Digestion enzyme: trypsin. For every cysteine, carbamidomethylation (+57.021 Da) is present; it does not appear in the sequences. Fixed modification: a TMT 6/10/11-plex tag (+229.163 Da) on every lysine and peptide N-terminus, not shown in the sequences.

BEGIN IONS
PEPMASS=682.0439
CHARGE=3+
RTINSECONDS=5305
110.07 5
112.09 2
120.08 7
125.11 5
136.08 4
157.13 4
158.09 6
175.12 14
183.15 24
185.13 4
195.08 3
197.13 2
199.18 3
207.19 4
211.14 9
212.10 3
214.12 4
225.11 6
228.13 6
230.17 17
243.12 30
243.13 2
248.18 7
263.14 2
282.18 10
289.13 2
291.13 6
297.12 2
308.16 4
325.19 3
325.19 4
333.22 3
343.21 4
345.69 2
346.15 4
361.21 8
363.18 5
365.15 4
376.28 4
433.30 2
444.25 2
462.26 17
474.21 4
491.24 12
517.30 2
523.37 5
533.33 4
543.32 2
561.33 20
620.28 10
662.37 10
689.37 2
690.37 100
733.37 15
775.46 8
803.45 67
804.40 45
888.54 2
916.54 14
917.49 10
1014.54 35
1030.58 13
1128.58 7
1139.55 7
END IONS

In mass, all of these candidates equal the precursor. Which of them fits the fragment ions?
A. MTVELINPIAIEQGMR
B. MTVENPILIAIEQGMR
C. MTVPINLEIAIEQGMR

Answer: A

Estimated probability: 99%
Fragment annotation:
112.09,imm. R-NH3
157.13,internal-IA-CO
158.09,y1-NH3
175.12,y1
183.15,internal-PI-CO
185.13,internal-IA
211.14,internal-PI
212.10,internal-NP
228.13,internal-IN
230.17,tag ion
243.13,internal-EL
282.18,internal-PIA
289.13,y2-NH3
325.19,internal-INP
333.22,a1
346.15,y3-NH3
361.21,b1
363.18,y3
444.25,b2-H2O
462.26,b2
474.21,y4-NH3
491.24,y4
533.33,a3
543.32,b3-H2O
561.33,b3
620.28,y5
662.37,a4
690.37,b4
733.37,y6
775.46,a5
803.45,b5
804.40,y7
888.54,a6
916.54,b6
917.49,y8
1014.54,y9
1030.58,b7
1128.58,y10